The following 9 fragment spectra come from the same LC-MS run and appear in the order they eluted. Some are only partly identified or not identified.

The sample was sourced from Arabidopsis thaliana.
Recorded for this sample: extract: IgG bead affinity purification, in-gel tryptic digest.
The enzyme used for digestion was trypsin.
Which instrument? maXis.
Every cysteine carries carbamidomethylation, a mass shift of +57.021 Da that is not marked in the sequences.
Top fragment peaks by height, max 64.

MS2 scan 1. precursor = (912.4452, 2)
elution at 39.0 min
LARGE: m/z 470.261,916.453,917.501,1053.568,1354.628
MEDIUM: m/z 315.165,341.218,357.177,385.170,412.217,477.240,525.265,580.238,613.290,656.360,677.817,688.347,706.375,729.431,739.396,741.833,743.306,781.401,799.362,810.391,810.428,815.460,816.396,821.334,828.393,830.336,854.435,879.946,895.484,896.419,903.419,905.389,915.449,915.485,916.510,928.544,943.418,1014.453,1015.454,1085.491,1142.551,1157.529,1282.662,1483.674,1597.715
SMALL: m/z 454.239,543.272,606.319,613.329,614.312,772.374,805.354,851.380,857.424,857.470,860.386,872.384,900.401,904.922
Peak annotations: [(580.238, "y5+"), (743.306, "y6+"), (830.336, "y7+"), (943.418, "y8+"), (1014.453, "y9+"), (1085.491, "y10+"), (1354.628, "y13+"), (677.817, "y13++"), (1483.674, "y14+"), (1597.715, "y15+"), (799.362, "y15++"), (341.218, "b3+"), (470.261, "b4+"), (739.396, "b7+"), (810.428, "b8+"), (315.165, "internal-TAAA"), (357.177, "internal-INE"), (412.217, "internal-PTAAA"), (1015.454, "y9+ isotope")]
Ranking:
* IINEPTAAALSYGM[Oxidation]NN[Deamidated]K | weak
* IINEPTAAALSYGM[Oxidation]N[Deamidated]NK | weak

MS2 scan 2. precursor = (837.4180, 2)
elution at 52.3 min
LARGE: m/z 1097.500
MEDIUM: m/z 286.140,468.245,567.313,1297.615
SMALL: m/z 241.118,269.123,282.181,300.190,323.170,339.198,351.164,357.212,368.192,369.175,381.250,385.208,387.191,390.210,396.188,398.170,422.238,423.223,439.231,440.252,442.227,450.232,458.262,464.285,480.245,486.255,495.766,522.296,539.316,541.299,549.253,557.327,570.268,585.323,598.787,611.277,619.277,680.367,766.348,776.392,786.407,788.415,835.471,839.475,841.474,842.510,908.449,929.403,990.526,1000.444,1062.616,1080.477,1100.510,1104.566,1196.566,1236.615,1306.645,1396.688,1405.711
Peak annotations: [(480.245, "y4+"), (680.367, "y6+"), (990.526, "y9+"), (495.766, "y9++"), (1104.566, "y10+"), (1306.645, "y12+"), (1405.711, "y13+"), (269.123, "b2+"), (368.192, "b3+"), (439.231, "b4+"), (570.268, "b5+"), (776.392, "y7-H2O+"), (351.164, "b3-NH3+")]
Ranking:
* [Delta:H(2)C(2)]-NQVAMNPVNTVFDAK | weak

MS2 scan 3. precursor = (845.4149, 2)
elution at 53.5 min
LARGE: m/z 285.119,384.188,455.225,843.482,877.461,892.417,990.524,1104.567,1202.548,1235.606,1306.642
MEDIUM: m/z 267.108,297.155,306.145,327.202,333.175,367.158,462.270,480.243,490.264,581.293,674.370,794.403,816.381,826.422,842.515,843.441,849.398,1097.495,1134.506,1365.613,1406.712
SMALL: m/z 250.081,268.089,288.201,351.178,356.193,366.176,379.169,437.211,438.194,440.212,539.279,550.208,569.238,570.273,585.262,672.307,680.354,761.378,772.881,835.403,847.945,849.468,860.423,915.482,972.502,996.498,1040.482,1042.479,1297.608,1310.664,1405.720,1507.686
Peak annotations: [(333.175, "y3+"), (480.243, "y4+"), (680.354, "y6+"), (794.403, "y7+"), (990.524, "y9+"), (1104.567, "y10+"), (1235.606, "y11+"), (1306.642, "y12+"), (1405.720, "y13+"), (285.119, "b2+"), (384.188, "b3+"), (455.225, "b4+"), (267.108, "b2-H2O+"), (268.089, "b2-NH3+"), (366.176, "b3-H2O+"), (367.158, "b3-NH3+"), (437.211, "b4-H2O+"), (438.194, "b4-NH3+"), (569.238, "b5-NH3+"), (356.193, "a3+")]
Ranking:
* [Acetyl]-NQVAMNPVNTVFDAK | weak

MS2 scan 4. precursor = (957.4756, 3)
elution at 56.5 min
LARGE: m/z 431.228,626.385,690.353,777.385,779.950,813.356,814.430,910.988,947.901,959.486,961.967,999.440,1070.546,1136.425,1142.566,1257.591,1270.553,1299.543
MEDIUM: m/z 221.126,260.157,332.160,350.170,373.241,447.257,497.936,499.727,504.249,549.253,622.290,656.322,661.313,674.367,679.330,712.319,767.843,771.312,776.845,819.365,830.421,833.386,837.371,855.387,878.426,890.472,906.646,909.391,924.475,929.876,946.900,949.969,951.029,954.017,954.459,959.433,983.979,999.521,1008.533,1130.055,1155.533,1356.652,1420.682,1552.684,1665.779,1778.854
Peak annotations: no assignments
Ranking: none found

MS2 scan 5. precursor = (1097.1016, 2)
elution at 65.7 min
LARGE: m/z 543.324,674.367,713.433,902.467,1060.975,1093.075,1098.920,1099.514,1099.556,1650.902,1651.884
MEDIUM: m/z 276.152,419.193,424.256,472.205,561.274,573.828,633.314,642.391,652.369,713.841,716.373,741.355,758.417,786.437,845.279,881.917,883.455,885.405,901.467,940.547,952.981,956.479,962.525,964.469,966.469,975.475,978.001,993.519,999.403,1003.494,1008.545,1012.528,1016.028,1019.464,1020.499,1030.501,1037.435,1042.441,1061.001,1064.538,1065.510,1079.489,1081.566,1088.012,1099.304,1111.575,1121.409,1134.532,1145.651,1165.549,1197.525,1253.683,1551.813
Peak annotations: [(543.324, "y5+"), (642.391, "y6+"), (713.433, "y7+"), (940.547, "y9+"), (424.256, "b5+"), (652.369, "b7+"), (1551.813, "b15+"), (1650.902, "b16+"), (962.525, "b10-H2O+")]
Ranking:
* PAVGVVELSQCIVQAVPLSAR | weak

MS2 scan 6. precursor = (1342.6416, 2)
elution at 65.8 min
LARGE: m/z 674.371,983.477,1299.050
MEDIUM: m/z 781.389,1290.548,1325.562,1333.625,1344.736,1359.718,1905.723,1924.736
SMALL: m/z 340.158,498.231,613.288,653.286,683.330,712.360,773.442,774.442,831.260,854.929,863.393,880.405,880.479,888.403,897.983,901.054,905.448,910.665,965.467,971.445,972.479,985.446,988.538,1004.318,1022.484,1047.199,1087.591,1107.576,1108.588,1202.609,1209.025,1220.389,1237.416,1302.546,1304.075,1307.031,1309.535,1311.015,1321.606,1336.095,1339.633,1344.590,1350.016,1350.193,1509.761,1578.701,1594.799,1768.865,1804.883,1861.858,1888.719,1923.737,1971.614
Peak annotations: no assignments
Ranking: unassigned

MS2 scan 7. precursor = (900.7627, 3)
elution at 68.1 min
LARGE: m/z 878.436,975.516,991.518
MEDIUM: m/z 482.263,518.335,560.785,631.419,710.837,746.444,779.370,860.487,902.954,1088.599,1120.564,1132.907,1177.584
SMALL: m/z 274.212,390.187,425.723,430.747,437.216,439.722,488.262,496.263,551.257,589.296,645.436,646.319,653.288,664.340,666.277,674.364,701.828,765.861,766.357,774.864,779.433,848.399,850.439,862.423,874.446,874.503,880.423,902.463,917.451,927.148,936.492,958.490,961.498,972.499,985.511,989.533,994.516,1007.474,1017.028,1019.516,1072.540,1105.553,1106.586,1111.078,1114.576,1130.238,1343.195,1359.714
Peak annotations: [(653.288, "y5+"), (880.423, "y7+"), (1106.586, "y9+"), (1359.714, "y12+"), (902.463, "y16++")]
Ranking:
* [Acetyl]-EQVFSTYSDNQPGVLIQVYEGER | very weak

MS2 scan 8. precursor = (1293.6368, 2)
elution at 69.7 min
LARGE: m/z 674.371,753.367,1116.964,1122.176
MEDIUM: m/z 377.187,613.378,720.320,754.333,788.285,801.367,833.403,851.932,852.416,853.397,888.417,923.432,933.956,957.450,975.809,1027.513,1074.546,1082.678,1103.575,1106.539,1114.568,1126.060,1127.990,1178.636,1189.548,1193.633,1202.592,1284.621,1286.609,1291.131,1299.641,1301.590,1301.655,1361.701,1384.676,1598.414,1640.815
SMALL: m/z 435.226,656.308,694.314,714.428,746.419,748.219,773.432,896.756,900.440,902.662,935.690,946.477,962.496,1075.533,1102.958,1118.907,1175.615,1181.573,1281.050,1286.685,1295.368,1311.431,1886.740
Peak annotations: [(720.320, "y7+"), (833.403, "y8+"), (946.477, "y9+"), (1074.546, "y11+"), (1202.592, "y12+"), (1301.655, "y13+"), (852.416, "b8+"), (923.432, "b9+"), (1384.676, "b14+"), (1640.815, "b17+"), (1284.621, "precursor-H2O++")]
Ranking:
* [Delta:H(2)C(2)]-SINPDEAVAYGAAVQGAILSGEGNEK | very weak

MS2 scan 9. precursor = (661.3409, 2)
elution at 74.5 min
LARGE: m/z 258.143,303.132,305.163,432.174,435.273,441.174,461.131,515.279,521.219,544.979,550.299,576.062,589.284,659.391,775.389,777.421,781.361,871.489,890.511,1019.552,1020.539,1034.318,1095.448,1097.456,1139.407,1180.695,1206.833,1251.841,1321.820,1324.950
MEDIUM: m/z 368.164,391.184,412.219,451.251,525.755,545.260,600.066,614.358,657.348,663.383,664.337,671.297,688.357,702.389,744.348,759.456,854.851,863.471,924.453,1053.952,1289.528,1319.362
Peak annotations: [(435.273, "y3+"), (550.299, "y4+"), (663.383, "y5+"), (777.421, "y6+"), (890.511, "y7+"), (1019.552, "y8+"), (303.132, "b2+"), (432.174, "b3+"), (545.260, "b4+"), (305.163, "y2-NH3+")]
Ranking:
* [Delta:H(2)C(2)]-FEELNIDLFR | strong
PTMs: an acetaldehyde adduct on the N-terminus
Precursor mass error: -3.1 ppm
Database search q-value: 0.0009
Order not shown by the fragments: F1-E2, L8-R10